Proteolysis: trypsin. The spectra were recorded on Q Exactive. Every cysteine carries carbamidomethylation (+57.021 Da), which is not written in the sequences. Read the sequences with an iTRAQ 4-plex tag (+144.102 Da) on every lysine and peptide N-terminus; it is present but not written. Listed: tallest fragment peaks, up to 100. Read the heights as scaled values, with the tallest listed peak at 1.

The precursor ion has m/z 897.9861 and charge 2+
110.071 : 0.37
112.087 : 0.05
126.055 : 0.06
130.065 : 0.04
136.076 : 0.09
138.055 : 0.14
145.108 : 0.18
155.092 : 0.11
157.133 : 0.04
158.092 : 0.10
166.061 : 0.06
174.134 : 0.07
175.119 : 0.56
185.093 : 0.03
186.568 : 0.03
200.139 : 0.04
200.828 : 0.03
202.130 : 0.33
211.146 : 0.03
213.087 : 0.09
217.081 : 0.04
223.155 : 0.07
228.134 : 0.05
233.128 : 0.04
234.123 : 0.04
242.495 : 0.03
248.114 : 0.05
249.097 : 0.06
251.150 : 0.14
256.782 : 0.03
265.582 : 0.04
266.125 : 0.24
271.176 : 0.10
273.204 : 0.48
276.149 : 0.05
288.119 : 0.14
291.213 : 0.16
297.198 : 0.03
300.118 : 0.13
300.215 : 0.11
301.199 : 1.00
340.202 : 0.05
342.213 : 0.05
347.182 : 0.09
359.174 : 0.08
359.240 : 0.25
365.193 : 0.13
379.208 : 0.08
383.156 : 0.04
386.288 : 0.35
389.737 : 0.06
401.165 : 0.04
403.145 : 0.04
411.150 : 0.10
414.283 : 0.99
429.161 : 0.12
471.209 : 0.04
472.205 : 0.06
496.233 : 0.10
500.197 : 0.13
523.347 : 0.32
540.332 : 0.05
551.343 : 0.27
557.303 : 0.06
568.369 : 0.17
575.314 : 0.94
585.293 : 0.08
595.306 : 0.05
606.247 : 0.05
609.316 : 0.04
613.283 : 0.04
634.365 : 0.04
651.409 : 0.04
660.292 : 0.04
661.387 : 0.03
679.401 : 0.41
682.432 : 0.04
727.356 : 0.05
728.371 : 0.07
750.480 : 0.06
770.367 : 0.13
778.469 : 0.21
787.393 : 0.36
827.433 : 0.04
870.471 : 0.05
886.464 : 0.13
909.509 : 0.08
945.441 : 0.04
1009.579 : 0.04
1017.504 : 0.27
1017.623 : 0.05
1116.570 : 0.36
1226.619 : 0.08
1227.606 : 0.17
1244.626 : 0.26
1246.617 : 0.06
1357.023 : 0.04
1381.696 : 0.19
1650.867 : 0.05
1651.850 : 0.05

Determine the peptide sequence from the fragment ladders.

Precursor m/z 897.9861 at 2+ works out to 1793.958 Da neutral mass.

Series: y; read from: C-terminus; start: water plus a proton (19.018):
y1 175.119: +156.101 = R
y3 359.240: +184.121 = a mass that would fit A + L/I
y5 575.314: +216.074 = a mass that would fit D + T, or E + S
y7 787.393: +212.079 = a mass that would fit D + P
y8 886.464: +99.071 = V
y9 1017.504: +131.040 = M
y10 1116.570: +99.066 = V
y11 1244.626: +128.056 = Q
y12 1381.696: +137.070 = H
From the last y ion up to MH+: 413.27 = a mass that would fit L/I + R, after taking off the terminal +144.10

b ladder, read from the N-terminal end, beginning with a proton (1.007):
b1 202.130: +201.123 = G with the terminal +144.10
b2 301.199: +99.069 = V
b3 414.283: +113.084 = L/I
b4 551.343: +137.060 = H
b5 679.401: +128.058 = Q
b6 778.469: +99.068 = V
b7 909.509: +131.040 = M

The steps fix GVLHQVMV[212.079][216.074][184.121]R, where a mass stands for residues that they leave open. L = Leu or Ile.

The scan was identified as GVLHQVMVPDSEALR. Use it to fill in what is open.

212.079 Da is PD, whose residues add up to 212.080.
216.074 Da is SE, whose residues add up to 216.075.
184.121 Da is AL, whose residues add up to 184.121.
Total: 1793.958 Da calculated, 1793.958 Da from the precursor.

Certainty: near certain, 99%
Fragment matches: imm H = 110.071 | imm R-NH3 = 112.087 | intact tag = 145.108 | y1-NH3 = 158.092 | a1 = 174.134 | y1 = 175.119 | internal PD-CO = 185.093 | internal QV-CO = 200.139 | b1 = 202.130 | internal PD = 213.087 | internal SE = 217.081 | internal LH-CO = 223.155 | internal QV = 228.134 | internal LH = 251.150 | internal HQ = 266.125 | y2-NH3 = 271.176 | a2 = 273.204 | internal SEA = 288.119 | internal PDS = 300.118 | b2 = 301.199 | y3-NH3 = 342.213 | internal QVM = 359.174 | y3 = 359.240 | internal HQV = 365.193 | internal LHQ = 379.208 | a3 = 386.288 | internal DSEA = 403.145 | b3 = 414.283 | internal PDSE = 429.161 | internal HQVM = 496.233 | internal PDSEA = 500.197 | a4 = 523.347 | b4 = 551.343 | y5-H2O = 557.303 | y5 = 575.314 | internal PDSEAL = 613.283 | a5 = 651.409 | b5-H2O = 661.387 | b5 = 679.401 | y7-NH3 = 770.367 | b6 = 778.469 | y7 = 787.393 | y8 = 886.464 | b7 = 909.509 | y9 = 1017.504 | y10 = 1116.570 | y11-H2O = 1226.619 | y11-NH3 = 1227.606 | y11 = 1244.626 | y12 = 1381.696